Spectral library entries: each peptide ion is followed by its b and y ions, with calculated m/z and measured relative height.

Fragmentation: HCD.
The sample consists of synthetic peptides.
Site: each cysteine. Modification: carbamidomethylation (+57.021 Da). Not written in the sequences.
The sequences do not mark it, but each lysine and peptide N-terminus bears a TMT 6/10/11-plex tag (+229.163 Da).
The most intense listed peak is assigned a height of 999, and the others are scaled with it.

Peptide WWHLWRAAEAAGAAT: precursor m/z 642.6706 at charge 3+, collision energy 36
120.066|190 <y1>,
191.103|110 <y2>,
370.198|30 <b3^2+>,
416.250|90 <b1>,
426.740|10 <b4^2+>,
597.830|30 <b6^2+>,
602.329|40 <b2>,
668.867|40 <b8^2+>,
733.388|270 <b9^2+>,
739.388|40 <b3>,
768.907|320 <b10^2+>,
804.425|190 <b11^2+>,
832.936|999 <b12^2+>,
852.472|30 <b4>,
868.455|270 <b13^2+>,
903.973|20 <b14^2+>,
1038.551|10 <b5>

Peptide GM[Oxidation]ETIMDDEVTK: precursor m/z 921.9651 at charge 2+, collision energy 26
287.192|90 <b1>,
376.276|999 <y1>,
477.323|559 <y2>,
563.270|150 <b3>,
576.392|320 <y3>,
664.317|140 <b4>,
705.434|869 <y4>,
777.401|170 <b5>,
820.461|749 <y5>,
908.442|110 <b6>,
1023.469|410 <b7>,
1066.529|310 <y7>,
1138.496|410 <b8>,
1179.613|130 <y8>,
1267.538|190 <b9>,
1280.661|140 <y9>,
1366.607|110 <b10>,
1467.654|170 <b11>

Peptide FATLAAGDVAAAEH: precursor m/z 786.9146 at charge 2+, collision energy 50
156.077|999 <y1>,
285.119|30 <y2>,
356.156|20 <y3>,
377.239|280 <b1>,
448.276|270 <b2>,
549.323|320 <b3>,
662.407|200 <b4>,
733.445|150 <b5>,
804.482|30 <b6>,
861.503|10 <b7>,
976.530|100 <b8>

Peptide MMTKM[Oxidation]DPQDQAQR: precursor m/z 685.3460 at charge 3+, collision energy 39
175.119|215 <y1>,
303.178|31 <y2>,
361.211|138 <b1>,
374.215|31 <y3>,
475.782|108 <b4^2+>,
492.251|77 <b2>,
502.273|461 <y4>,
549.300|31 <b5^2+>,
593.299|46 <b3>,
606.813|230 <b6^2+>,
617.300|46 <y5>,
776.882|46 <b9^2+>,
842.411|999 <y7>,
957.438|31 <y8>

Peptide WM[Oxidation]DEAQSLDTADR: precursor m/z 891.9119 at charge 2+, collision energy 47
175.119|999 <y1>,
290.146|60 <y2>,
361.183|130 <y3>,
416.250|190 <b1>,
462.231|669 <y4>,
577.258|50 <y5>,
678.312|50 <b3>,
690.342|60 <y6>,
777.374|30 <y7>,
807.354|50 <b4>,
878.392|20 <b5>,
905.432|10 <y8>,
976.469|70 <y9>,
1105.512|50 <y10>,
1220.539|20 <y11>

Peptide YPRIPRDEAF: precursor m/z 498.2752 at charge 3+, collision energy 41
166.086|659 <y1>,
323.697|470 <b3^2+>,
380.239|100 <b4^2+>,
393.234|999 <b1>,
424.219|40 <y7^2+>,
428.766|40 <b5^2+>,
506.816|30 <b6^2+>,
550.796|90 <y9^2+>,
564.330|40 <b7^2+>,
734.347|430 <y6>,
847.431|230 <y7>,
856.524|40 <b5>

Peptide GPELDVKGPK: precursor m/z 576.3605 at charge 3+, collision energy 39
287.192|180 <b1>,
376.276|110 <y1>,
444.308|110 <y4^2+>,
473.328|160 <y2>,
493.842|999 <y5^2+>,
513.287|190 <b3>,
530.350|350 <y3>,
551.355|70 <y6^2+>,
599.366|200 <b7^2+>,
607.897|170 <y7^2+>,
626.371|70 <b4>,
627.877|120 <b8^2+>,
672.419|30 <y8^2+>,
720.945|200 <y9^2+>,
741.398|579 <b5>,
840.466|60 <b6>,
887.608|40 <y4>,
986.676|40 <y5>

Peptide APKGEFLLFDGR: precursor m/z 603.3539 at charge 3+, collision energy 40
175.119|200 <y1>,
232.140|999 <y2>,
301.207|220 <b1>,
347.167|200 <y3>,
378.263|20 <b3^2+>,
406.773|30 <b4^2+>,
471.295|200 <b5^2+>,
494.236|60 <y4>,
544.829|290 <b6^2+>,
601.371|360 <b7^2+>,
607.320|30 <y5>,
657.913|170 <b8^2+>,
705.901|10 <y10^2+>,
720.404|20 <y6>,
731.447|20 <b9^2+>,
754.427|180 <y11^2+>,
788.961|100 <b10^2+>,
817.471|30 <b11^2+>,
867.472|20 <y7>,
1053.536|30 <y9>

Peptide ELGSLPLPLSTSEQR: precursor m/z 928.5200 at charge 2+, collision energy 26
175.119|140 <y1>,
303.178|350 <y2>,
359.213|360 <b1>,
432.220|20 <y3>,
472.297|300 <b2>,
529.318|130 <b3>,
616.350|280 <b4>,
620.300|40 <y5>,
707.332|80 <y6>,
729.434|999 <b5>,
749.417|20 <y14^2+>,
820.416|20 <y7>,
917.469|360 <y8>,
939.571|410 <b7>,
1030.553|30 <y9>,
1127.605|889 <y10>,
1149.708|70 <b9>,
1236.740|30 <b10>,
1240.690|100 <y11>,
1337.788|20 <b11>,
1384.743|160 <y13>,
1497.827|150 <y14>,
1553.862|110 <b13>,
1681.921|30 <b14>

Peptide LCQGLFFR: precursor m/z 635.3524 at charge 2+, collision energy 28
175.119|999 <y1>,
322.187|120 <y2>,
343.254|599 <b1>,
469.256|120 <y3>,
503.285|170 <b2>,
582.340|70 <y4>,
639.361|200 <y5>,
688.365|330 <b4>,
767.420|150 <y6>,
801.449|859 <b5>,
927.451|559 <y7>,
948.517|699 <b6>,
1095.586|300 <b7>

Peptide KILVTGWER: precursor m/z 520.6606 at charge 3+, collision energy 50
175.119|999 <y1>,
294.218|539 <b1^2+>,
304.162|50 <y2>,
350.760|490 <b2^2+>,
407.302|609 <b3^2+>,
456.836|160 <b4^2+>,
490.241|40 <y3>,
507.360|80 <b5^2+>,
535.871|40 <b6^2+>,
547.262|140 <y4>,
587.428|240 <b1>,
648.310|150 <y5>,
700.512|80 <b2>,
747.378|100 <y6>,
813.596|100 <b3>,
860.462|100 <y7>,
912.665|40 <b4>,
973.547|70 <y8>

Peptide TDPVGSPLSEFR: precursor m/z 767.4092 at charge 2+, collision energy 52
175.119|629 <y1>,
322.187|500 <y2>,
331.218|310 <b1>,
446.245|999 <b2>,
451.230|30 <y3>,
538.262|30 <y4>,
543.298|180 <b3>,
642.366|60 <b4>,
699.387|100 <b5>,
748.399|30 <y6>,
786.419|50 <b6>,
892.452|10 <y8>,
1088.573|50 <y10>

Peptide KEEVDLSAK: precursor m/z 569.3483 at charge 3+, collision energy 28
358.739|118 <b2^2+>,
376.276|118 <y1>,
423.260|235 <b3^2+>,
447.313|118 <y2>,
472.794|118 <b4^2+>,
530.308|999 <b5^2+>,
534.345|235 <y3>,
586.850|235 <b6^2+>,
630.366|118 <b7^2+>,
647.429|294 <y4>,
762.456|59 <y5>